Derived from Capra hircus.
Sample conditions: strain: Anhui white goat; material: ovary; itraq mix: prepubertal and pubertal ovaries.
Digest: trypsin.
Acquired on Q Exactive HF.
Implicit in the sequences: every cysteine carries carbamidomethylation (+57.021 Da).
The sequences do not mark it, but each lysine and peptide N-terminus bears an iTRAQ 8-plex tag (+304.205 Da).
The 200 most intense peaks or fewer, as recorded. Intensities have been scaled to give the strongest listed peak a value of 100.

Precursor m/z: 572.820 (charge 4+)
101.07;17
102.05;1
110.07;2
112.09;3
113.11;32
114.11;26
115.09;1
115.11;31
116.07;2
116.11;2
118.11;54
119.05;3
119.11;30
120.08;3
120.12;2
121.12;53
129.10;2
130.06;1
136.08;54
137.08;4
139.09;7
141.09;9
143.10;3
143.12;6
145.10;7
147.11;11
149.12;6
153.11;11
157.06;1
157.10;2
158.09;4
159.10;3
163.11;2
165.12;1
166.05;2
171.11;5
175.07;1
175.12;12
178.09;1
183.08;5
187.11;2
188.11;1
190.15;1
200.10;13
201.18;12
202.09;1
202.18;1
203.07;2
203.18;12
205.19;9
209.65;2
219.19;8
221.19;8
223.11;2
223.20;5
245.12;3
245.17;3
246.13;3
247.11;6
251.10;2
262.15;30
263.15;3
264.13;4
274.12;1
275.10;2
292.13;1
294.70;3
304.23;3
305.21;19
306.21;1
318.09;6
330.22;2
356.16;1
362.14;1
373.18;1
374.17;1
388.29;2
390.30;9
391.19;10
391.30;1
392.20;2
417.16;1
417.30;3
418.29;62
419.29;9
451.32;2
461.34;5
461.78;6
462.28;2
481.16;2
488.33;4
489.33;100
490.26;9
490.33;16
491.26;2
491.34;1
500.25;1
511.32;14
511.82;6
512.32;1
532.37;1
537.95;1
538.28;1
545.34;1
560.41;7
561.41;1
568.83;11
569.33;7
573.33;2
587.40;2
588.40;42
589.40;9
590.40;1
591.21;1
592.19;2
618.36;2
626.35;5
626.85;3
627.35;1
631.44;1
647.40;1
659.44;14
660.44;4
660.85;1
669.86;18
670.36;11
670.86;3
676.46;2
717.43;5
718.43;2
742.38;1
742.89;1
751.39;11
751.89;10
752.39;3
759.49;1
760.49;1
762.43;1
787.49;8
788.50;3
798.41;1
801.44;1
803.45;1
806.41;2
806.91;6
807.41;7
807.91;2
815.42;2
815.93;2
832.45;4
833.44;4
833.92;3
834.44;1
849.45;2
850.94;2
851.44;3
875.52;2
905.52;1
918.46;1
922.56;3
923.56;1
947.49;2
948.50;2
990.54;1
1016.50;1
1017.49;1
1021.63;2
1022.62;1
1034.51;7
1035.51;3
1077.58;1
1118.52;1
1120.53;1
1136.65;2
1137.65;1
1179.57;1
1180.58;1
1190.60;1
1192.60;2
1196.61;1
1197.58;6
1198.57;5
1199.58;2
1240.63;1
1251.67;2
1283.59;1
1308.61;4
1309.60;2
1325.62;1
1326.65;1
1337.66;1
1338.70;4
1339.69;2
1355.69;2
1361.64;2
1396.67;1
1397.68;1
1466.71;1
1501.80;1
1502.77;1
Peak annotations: Q immonium (101.07), E immonium (102.05), R-NH3 immonium (112.09), tag reporter (113.11), tag reporter (114.11), tag reporter (115.11), tag reporter (116.11), tag reporter (118.11), tag reporter (119.11), tag reporter (120.12), tag reporter (121.12), Y immonium (136.08), Y immonium iso1 (137.08), int(AV-CO) (143.12), y1-NH3 (158.09), int(AV) (171.11), int(SD-CO) (175.07), y1 (175.12), int(AQ) (200.10), int(SD) (203.07), int(YS-CO) (223.11), y2-NH3 (245.12), int(YS) (251.10), y2 (262.15), y2 iso1 (263.15), int(QY-CO) (264.13), int(QY) (292.13), int(SDD) (318.09), y3-H2O (373.18), y3-NH3 (374.17), a1 (390.30), y3 (391.19), a1 iso1 (391.30), y3 iso1 (392.20), int(SDDV) (417.16), b1 (418.29), b1 iso1 (419.29), a2 (461.34), y5^2 (461.78), b2 (489.33), y4 (490.26), b2 iso1 (490.33), y4 iso1 (491.26), b2 iso2 (491.34), y6^2 (511.32), y6^2 iso1 (511.82), y6^2 iso2 (512.32), int(VK) (532.37), a3 (560.41), a3 iso1 (561.41), y7^2 (568.83), y7^2 iso1 (569.33), b3 (588.40), b3 iso1 (589.40), b3 iso2 (590.40), y8^2 (626.35), y8^2 iso1 (626.85), y8^2 iso2 (627.35), a4 (631.44), int(DVK) (647.40), b4 (659.44), b4 iso1 (660.44), y9-H2O^2 (660.85), y9^2 (669.86), y9^2 iso1 (670.36), y9^2 iso2 (670.86), y10-H2O^2 (742.38), y10-H2O^2 iso1 (742.89), y10^2 (751.39), y10^2 iso1 (751.89), y10^2 iso2 (752.39), int(DDVK) (762.43), b5 (787.49), b5 iso1 (788.50), y11-H2O^2 (806.41), y11-NH3^2 (806.91), y11-NH3^2 iso1 (807.41), y11-NH3^2 iso2 (807.91), y11^2 (815.42), y11^2 iso1 (815.93), y12^2 (850.94), y12^2 iso1 (851.44), y5-NH3 (905.52), y5 (922.56), y5 iso1 (923.56), y6 (1021.63), y7 (1136.65), y7 iso1 (1137.65), y8 (1251.67), y9 (1338.70), y9 iso1 (1339.69), y10 (1501.80)
Rank 1: IAVAQYSDDVKVESR
Chance of being right: 99%
Intensity explained: 74%
Backbone bonds with an ion: 14 of 14
Precursor neutral mass: 2287.251 Da